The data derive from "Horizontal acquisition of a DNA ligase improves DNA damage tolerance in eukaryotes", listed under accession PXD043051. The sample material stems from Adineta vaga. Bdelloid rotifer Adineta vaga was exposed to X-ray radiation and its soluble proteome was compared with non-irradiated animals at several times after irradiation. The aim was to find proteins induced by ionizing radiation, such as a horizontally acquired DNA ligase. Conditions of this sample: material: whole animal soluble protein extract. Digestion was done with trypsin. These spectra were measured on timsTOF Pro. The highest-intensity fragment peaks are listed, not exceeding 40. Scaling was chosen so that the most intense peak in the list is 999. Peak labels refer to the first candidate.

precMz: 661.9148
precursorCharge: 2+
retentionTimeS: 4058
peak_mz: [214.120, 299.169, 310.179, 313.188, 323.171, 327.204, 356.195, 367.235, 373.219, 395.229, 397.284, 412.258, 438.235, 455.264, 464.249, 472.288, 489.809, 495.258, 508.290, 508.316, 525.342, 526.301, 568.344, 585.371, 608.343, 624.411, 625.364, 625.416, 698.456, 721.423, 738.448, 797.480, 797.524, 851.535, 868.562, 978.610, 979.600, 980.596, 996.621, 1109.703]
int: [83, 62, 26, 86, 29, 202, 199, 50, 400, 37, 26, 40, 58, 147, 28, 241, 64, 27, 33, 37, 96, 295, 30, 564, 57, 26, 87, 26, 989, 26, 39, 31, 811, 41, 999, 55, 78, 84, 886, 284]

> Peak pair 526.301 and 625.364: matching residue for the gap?
With a residue mass of 99.068, valine (V) matches the gap of 99.063.

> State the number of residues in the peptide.
Its length is 12 residues.

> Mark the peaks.
868.562  y8
698.456  y6
996.621  y9
797.524  y7
585.371  y5
373.219  y3
526.301  b5
1109.703  y10
472.288  y4
327.204  b3
356.195  y3-NH3
455.264  b4
625.364  b6
313.188  int(IQA)
980.596  y9-NH3 13C
214.120  b2
979.600  y9-NH3
489.809  y9-H2O 2+
299.169  int(QAV)
438.235  b4-NH3
608.343  b6-NH3
978.610  y9-H2O
851.535  b8
412.258  int(VIQA)
738.448  b7
508.290  b5-H2O
568.344  y5-NH3
721.423  b7-NH3
310.179  b3-NH3

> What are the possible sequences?
  NVIQAVILVPTR - 0.99